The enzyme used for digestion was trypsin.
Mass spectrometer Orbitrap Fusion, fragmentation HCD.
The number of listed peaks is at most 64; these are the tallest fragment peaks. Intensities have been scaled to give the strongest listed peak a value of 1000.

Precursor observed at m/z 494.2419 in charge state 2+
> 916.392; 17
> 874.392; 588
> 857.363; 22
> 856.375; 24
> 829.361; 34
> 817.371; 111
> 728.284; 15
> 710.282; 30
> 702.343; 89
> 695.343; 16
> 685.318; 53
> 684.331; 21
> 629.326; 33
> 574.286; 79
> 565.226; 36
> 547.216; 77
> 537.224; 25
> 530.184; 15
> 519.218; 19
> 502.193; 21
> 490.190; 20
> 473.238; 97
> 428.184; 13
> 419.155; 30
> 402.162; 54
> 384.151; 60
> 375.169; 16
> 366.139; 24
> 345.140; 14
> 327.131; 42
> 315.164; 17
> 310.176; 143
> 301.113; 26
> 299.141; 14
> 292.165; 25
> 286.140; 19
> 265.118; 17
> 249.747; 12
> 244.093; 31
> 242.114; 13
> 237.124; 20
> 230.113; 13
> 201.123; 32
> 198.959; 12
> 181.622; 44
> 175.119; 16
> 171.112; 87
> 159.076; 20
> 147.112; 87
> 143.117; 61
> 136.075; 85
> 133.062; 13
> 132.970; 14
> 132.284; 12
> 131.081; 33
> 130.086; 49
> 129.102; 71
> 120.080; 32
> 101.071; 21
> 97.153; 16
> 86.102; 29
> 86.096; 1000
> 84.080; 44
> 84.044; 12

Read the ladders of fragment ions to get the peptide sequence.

The neutral mass is 986.469 Da for the 2+ precursor at m/z 494.2419.

In the y series, reading runs from the C-terminus and begins at water plus a proton (19.018):
y1 147.112: +128.094 = K
y2 310.176: +163.064 = Y
y3 473.238: +163.062 = Y
y4 574.286: +101.048 = T
y5 702.343: +128.057 = Q
y6 817.371: +115.028 = D
y7 874.392: +57.021 = G
The whole peptide (MH+) lies 113.08 above the last y ion, matching L/I

The b series is read from the N-terminus and starts from a proton (1.007):
b2 171.112: +170.105 = a mass that would fit A + V, or G + L/I
b3 286.140: +115.028 = D

Spectrum assigned to IGDQTYYK (calc. 986.471 Da). Caveat: nothing in these steps tells L from I.

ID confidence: 99%
Ion assignments: 147.112 -> y1 | 310.176 -> y2 | 473.238 -> y3 | 574.286 -> y4 | 702.343 -> y5 | 817.371 -> y6 | 874.392 -> y7 | 171.112 -> b2 | 286.140 -> b3 | 129.102 -> y1-H2O | 130.086 -> y1-NH3 | 292.165 -> y2-H2O | 684.331 -> y5-H2O | 685.318 -> y5-NH3 | 856.375 -> y7-H2O | 857.363 -> y7-NH3 | 143.117 -> a2 | 230.113 -> int(QT) | 237.124 -> int(TY-CO) | 244.093 -> int(DQ) | 265.118 -> int(TY) | 299.141 -> int(YY-CO) | 301.113 -> int(GDQ) | 327.131 -> int(YY) | 345.140 -> int(DQT) | 402.162 -> int(GDQT) | 84.044 -> imm. Q-NH3 | 84.080 -> imm. K-NH3 | 86.096 -> imm. L/I | 101.071 -> imm. Q | 136.075 -> imm. Y